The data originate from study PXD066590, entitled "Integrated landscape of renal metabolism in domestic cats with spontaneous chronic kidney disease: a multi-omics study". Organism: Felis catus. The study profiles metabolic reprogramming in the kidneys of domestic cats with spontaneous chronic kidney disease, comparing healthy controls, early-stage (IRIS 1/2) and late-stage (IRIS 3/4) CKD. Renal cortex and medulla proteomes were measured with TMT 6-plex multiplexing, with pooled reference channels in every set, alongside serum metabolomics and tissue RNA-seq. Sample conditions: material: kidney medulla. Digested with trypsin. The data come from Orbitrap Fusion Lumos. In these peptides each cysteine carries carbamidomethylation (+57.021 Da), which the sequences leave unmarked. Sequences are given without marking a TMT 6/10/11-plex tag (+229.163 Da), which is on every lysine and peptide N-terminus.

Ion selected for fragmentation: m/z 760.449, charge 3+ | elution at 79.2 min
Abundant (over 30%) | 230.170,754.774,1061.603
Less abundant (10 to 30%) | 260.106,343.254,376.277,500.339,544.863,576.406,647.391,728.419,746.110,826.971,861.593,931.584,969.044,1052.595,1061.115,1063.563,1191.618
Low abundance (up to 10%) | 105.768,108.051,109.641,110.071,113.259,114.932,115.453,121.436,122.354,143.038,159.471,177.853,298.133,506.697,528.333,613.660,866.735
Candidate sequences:
1. LGQVNTYADNLQKK 90%
Mods: only the fixed ones
Elemental formula: C93[13C]12H174N23[15N]3O29
Calculated monoisotopic mass: 2278.3254 Da
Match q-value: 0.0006
Protein match: Apolipoprotein A-IV (APOA4, M3W955)
Position in protein: 66-79
Peak labels:
  230.170 tag ion
  343.254 b1+
  376.277 y1+
  500.339 a3+
  528.333 b3+
  544.863 y5++
  754.774 p-NH3+++
  826.971 y10++
  861.593 y3+
  969.044 y13++
  1191.618 b9+